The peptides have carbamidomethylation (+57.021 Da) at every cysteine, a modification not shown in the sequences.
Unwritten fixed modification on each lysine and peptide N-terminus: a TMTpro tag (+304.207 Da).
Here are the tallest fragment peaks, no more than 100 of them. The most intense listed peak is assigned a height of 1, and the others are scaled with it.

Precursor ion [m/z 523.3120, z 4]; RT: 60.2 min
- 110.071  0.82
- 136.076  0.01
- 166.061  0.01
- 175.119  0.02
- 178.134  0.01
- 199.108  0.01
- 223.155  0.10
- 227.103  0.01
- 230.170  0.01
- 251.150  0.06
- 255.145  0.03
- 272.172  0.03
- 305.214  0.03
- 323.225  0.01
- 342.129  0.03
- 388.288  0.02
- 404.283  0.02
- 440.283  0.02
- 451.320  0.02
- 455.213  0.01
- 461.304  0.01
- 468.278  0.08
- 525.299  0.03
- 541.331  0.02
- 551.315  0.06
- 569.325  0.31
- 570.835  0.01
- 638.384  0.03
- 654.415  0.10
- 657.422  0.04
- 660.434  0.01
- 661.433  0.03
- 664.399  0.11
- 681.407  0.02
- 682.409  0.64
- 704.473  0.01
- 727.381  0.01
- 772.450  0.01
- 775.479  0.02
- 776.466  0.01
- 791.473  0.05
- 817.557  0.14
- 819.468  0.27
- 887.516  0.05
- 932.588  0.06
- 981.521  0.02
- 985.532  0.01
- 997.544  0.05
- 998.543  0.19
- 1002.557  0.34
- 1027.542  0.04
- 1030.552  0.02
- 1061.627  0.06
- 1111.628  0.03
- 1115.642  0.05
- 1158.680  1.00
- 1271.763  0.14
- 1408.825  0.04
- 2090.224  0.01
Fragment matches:
110.071  imm H
136.076  imm Y
175.119  y1
199.108  internal PE-CO
223.155  internal IH-CO
227.103  internal PE
251.150  internal IH
255.145  y2-NH3
272.172  y2
305.214  intact tag
342.129  internal PED
440.283  a1
455.213  internal IPED
468.278  b1
541.331  a2
551.315  b2-H2O
569.325  b2
570.835  y7-H2O²⁺
654.415  a3
664.399  b3-H2O
682.409  b3
704.473  y3
791.473  a4
817.557  y4
819.468  b4
887.516  internal PEDLK
932.588  y5
1061.627  y6
1158.680  y7
1271.763  y8
1408.825  y9
2090.224  parent
Proposed peptides:
#1 YTIHIPEDLKPR, 99%
Modifications: only the fixed ones
Calculated monoisotopic mass: 2089.2181 Da
Precursor mass error: +0.4 ppm
Taxon: Rattus norvegicus
Observed mass: 2089.219 Da
Residues whose order the peaks leave open: none

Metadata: The sample material stems from Rattus norvegicus. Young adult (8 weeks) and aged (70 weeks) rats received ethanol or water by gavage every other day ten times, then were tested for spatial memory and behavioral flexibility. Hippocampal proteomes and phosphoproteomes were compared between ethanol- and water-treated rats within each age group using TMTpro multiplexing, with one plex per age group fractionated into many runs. Conditions of this sample: material: hippocampus; time: aged (70 weeks old at start); tmt mix: ethanol gavage and water gavage rats; fraction: 11. Proteolytic enzyme: trypsin. Which instrument? Q Exactive HF.